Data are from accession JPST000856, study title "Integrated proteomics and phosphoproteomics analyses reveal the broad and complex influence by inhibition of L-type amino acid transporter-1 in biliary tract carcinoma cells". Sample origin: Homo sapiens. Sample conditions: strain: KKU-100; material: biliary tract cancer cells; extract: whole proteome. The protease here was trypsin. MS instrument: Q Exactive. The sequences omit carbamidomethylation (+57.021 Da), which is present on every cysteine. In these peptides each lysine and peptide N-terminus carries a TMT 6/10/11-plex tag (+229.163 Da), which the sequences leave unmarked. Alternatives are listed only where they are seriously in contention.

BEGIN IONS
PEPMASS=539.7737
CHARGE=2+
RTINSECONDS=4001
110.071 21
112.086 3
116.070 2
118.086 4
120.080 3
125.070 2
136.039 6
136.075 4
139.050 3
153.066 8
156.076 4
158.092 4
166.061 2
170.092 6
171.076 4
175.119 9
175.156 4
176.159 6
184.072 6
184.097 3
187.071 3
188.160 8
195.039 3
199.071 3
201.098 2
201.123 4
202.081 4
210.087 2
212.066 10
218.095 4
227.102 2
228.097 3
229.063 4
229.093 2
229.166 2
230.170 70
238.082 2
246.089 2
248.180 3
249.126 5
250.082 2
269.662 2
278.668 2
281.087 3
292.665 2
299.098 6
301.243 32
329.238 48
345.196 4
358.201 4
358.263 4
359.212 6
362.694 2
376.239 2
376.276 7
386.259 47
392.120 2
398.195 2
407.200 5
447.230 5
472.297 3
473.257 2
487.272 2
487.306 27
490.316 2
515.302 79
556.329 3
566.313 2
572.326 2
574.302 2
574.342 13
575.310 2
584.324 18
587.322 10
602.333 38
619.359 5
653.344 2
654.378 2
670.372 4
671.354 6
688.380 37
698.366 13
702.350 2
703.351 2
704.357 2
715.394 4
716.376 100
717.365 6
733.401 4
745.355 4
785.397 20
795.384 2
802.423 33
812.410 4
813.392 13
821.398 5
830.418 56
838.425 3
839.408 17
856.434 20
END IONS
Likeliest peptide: VGESNNMV [very high]
Modified residues: only the fixed ones; Formula: C41[13C]4H76N11[15N]O16S; Matched intensity: 66%; Bonds covered: 7 of 7; Protein's organism: Homo sapiens; Order not shown by the fragments: none
Identified fragments: 118.086 y1, 184.072 internal-SN-H2O, 187.071 internal-GE, 201.098 internal-NN-CO, 202.081 internal-SN, 218.095 internal-NM-CO, 229.093 internal-NN, 230.170 tag ion, 246.089 internal-NM, 249.126 y2, 301.243 a1, 329.238 b1, 358.263 a2, 386.259 b2, 487.306 a3, 515.302 b3, 574.342 a4, 584.324 b4-H2O, 602.333 b4, 688.380 a5, 698.366 b5-H2O, 716.376 b5, 802.423 a6, 812.410 b6-H2O, 813.392 b6-NH3, 830.418 b6